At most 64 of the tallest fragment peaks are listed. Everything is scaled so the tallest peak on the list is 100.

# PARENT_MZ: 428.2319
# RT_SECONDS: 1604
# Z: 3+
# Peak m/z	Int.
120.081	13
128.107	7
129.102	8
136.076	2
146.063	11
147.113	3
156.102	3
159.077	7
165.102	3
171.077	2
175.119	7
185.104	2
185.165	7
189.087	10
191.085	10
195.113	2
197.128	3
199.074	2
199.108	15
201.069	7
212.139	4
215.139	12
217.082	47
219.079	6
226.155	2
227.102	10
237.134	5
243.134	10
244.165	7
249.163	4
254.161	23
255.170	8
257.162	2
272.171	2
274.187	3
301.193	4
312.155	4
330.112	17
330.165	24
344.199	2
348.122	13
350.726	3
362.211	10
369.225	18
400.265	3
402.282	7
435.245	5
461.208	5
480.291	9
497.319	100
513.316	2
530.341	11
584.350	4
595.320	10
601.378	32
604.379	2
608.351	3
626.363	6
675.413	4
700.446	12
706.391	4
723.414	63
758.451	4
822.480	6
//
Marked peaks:
y1-H2O	129.102
y1	147.113
internal SE-CO	189.087
a2	191.085
internal VP	197.128
internal PE-CO	199.108
b2-H2O	201.069
internal EL-CO	215.139
internal SE	217.082
b2	219.079
y2-H2O	226.155
internal PE	227.102
internal EL	243.134
y2	244.165
y4++	249.163
internal PR	254.161
internal SEL-H2O	312.155
b3-H2O	330.112
internal SEL	330.165
b3	348.122
y6++	362.211
y3	400.265
b4	461.208
y4-NH3	480.291
y4	497.319
y5-H2O	608.351
y5	626.363
y6-NH3	706.391
y6	723.414
y7	822.480
Match: MSELVPEPRPK, 99%
Modified residues: none
Elemental formula: C56H95N15O17S
Theoretical neutral mass: 1281.6751 Da
Cleavages seen: 9 of 10
Residues whose order the peaks leave open: M1-S2

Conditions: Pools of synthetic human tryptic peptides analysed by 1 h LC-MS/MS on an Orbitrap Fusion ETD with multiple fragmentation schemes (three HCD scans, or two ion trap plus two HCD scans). Experimental condition: run type: standard. Frag. method: HCD. Origin: chemical peptide synthesis.